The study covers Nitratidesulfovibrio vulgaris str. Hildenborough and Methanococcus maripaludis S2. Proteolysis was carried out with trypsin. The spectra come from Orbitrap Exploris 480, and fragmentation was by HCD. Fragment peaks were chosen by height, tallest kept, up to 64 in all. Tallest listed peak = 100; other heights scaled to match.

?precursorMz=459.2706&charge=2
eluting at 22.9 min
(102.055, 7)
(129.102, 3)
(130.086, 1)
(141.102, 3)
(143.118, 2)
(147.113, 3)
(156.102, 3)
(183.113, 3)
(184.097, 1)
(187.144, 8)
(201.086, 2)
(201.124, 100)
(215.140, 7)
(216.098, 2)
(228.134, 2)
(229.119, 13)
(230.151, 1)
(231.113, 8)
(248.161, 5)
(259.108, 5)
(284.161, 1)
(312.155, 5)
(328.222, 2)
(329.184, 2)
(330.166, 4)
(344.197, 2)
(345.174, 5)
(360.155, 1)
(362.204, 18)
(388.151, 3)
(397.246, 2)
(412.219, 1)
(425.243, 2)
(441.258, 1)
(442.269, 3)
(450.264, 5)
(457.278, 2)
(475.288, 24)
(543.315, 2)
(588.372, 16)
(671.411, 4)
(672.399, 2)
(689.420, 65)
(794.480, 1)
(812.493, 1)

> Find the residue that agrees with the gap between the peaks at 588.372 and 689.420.
Taking the difference yields 101.048, in agreement with threonine (T), residue mass 101.048.

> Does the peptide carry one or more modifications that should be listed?
No, none.

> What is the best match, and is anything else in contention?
{"DITLINTK": "99%"}

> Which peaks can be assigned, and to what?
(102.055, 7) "?"
(129.102, 3) "y1-H2O"
(130.086, 1) "y1-NH3"
(141.102, 3) "?"
(143.118, 2) "?"
(147.113, 3) "y1"
(156.102, 3) "?"
(183.113, 3) "?"
(184.097, 1) "?"
(187.144, 8) "internal IT-CO"
(201.086, 2) "?"
(201.124, 100) "a2"
(215.140, 7) "internal IT"
(216.098, 2) "internal NT"
(228.134, 2) "internal IN"
(229.119, 13) "b2"
(230.151, 1) "y2-H2O"
(231.113, 8) "?"
(248.161, 5) "y2"
(259.108, 5) "?"
(284.161, 1) "?"
(312.155, 5) "b3-H2O"
(328.222, 2) "internal ITL"
(329.184, 2) "internal INT"
(330.166, 4) "b3"
(344.197, 2) "y3-H2O"
(345.174, 5) "y3-NH3"
(360.155, 1) "?"
(362.204, 18) "y3"
(388.151, 3) "?"
(397.246, 2) "?"
(412.219, 1) "?"
(425.243, 2) "b4-H2O"
(441.258, 1) "?"
(442.269, 3) "internal TLIN"
(450.264, 5) "prec-H2O++"
(457.278, 2) "y4-H2O"
(475.288, 24) "y4"
(543.315, 2) "?"
(588.372, 16) "y5"
(671.411, 4) "y6-H2O"
(672.399, 2) "y6-NH3"
(689.420, 65) "y6"
(794.480, 1) "?"
(812.493, 1) "?"

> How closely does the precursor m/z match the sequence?
Error +4.0 ppm vs. calculated m/z 459.2687.

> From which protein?
Small ribosomal subunit protein eS6 (rps6e, Q6LXY7, Methanococcus maripaludis), residues 100 to 107.

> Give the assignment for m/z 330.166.
The annotation at m/z 330.166 is b3, which stands for the first 3 residues (DIT), charge 1+.

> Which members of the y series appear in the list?
y1, y2, y3, y4, y5 and y6.